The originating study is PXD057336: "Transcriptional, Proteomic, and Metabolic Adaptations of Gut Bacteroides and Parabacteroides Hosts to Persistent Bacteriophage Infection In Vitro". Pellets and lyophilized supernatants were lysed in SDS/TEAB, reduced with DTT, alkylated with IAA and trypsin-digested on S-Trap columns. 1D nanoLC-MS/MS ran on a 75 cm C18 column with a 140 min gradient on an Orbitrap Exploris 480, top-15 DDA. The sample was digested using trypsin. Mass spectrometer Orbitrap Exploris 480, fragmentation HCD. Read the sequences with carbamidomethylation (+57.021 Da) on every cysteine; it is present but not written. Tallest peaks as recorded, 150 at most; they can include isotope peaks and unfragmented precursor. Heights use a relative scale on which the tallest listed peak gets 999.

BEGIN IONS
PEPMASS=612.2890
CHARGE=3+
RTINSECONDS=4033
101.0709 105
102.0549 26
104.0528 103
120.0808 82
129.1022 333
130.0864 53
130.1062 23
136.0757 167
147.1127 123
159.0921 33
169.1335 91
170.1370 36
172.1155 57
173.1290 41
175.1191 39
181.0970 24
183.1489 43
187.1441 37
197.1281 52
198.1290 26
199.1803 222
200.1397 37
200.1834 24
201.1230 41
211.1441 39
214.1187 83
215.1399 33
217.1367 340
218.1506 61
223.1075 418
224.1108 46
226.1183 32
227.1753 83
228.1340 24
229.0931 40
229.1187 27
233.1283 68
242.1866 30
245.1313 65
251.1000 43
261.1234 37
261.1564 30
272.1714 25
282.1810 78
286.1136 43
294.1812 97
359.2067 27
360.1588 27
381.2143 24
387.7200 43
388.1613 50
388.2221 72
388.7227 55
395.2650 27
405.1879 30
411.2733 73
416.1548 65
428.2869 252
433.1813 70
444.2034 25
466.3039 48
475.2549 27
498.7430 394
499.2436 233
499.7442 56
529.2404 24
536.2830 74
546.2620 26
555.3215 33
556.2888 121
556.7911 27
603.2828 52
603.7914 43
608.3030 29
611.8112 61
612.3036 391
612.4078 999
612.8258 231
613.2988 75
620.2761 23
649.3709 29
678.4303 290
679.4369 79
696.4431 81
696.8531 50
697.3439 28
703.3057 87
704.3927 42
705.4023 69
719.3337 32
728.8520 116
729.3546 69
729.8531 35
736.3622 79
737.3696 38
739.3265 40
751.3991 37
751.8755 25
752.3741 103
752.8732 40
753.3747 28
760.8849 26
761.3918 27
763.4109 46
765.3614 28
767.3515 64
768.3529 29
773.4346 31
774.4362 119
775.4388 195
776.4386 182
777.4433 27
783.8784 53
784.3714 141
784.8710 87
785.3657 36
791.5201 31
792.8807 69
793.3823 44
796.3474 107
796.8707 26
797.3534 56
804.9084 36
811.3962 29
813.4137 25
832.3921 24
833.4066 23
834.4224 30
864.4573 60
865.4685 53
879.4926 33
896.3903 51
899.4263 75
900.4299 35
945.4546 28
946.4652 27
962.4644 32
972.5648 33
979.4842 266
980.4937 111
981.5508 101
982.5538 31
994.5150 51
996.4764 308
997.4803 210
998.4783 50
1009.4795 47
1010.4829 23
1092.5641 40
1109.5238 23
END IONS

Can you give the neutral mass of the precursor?
1833.845 Da, where the mass equals 3 times (m/z − 1.00728).

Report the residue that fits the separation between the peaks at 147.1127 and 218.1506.
gap=71.0379; residue=alanine (A); residue mass=71.0371

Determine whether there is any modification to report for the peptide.
Yes. Modification(s): oxidation on M5.

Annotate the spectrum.
147.1127: y1 +K
218.1506: y2 +A
475.2549: y4 +EQ
751.3991: y6 +YI
879.4926: y7 +K
994.5150: y8 +D
728.8520: y12++
792.8807: y13++ +Q
251.1000: b2 +SY
129.1022: y1-H2O
130.0864: y1-NH3
200.1397: y2-H2O
201.1230: y2-NH3
696.8531: y12-CH4SO++
760.8849: y13-CH4SO++
783.8784: y13-H2O++
784.3714: y13-NH3++
223.1075: a2
101.0709: Imm-Q
102.0549: Imm-E
104.0528: Imm-M
136.0757: Imm-Y
130.1062: y1-H2O isotope
224.1108: a2 isotope
729.3546: y12++ isotope
729.8531: y12++ 2nd isotope
761.3918: y13-CH4SO++ isotope
784.8710: y13-NH3++ isotope
785.3657: y13-NH3++ 2nd isotope
793.3823: y13++ isotope

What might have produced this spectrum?
SYQSM[Oxidation]DIDKYIEQAK (99%)

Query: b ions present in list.
b2.

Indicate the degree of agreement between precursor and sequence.
That is an error of -0.2 ppm, since the calculated m/z is 612.2891.

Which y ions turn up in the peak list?
y1, y2, y4, y6, y7, y8, y12 and y13.